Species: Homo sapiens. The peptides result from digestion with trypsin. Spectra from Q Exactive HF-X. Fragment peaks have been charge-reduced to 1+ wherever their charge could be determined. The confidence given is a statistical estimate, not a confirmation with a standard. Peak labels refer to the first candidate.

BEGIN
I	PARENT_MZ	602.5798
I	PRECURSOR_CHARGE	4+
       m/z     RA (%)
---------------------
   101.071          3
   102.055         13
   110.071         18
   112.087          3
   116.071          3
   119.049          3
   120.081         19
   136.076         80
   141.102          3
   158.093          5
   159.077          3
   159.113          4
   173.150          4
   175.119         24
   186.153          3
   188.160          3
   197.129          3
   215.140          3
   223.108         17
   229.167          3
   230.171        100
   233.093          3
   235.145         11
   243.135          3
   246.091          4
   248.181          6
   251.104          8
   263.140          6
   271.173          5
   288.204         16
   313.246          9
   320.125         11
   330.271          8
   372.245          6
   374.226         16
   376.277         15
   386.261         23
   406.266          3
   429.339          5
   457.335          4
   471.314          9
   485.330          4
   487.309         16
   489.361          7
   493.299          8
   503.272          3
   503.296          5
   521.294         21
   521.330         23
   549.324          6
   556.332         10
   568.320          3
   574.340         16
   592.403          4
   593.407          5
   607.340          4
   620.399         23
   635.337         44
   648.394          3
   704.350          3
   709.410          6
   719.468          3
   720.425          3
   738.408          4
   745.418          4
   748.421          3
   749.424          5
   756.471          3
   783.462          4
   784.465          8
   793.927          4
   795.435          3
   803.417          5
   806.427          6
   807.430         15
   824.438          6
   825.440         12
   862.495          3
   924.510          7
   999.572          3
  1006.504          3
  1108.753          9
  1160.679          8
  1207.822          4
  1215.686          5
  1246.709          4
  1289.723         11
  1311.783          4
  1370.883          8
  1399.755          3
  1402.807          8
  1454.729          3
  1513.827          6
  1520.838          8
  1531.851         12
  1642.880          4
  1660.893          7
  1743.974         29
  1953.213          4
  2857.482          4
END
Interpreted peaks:
immonium Q 101.071
immonium E 102.055
immonium R-NH3 112.087
immonium F 120.081
y1-NH3 158.093
y1 175.119
cleaved tag 230.171
y2 288.204
b2 374.226
a3 493.299
y4 503.296
b3 521.294
a4 607.340
b4 635.337
a5 720.425
b5 748.421
b7 1006.504
y11-NH3 1513.827
Sequences that fit:
1. (+229.16)-SGFNLEELEK(+229.16)NNAQSIR (confidence 99%)
Modifications: a TMT 6/10/11-plex tag on the N-terminus and a TMT 6/10/11-plex tag on K10 | Chemical formula: C98[13C]8H173N27[15N]2O34 | Theoretical neutral mass: 2406.2909 Da | Precursor mass error: -0.3 ppm | Bond coverage: 8 of 16 | Source protein: Guanine nucleotide-binding protein-like 3 (GNL3, Q9BVP2) | Location: 425-441 | Observed mass: 2406.290 Da | Residues whose order the peaks leave open: S1-G2, L8-A13, Q14-S15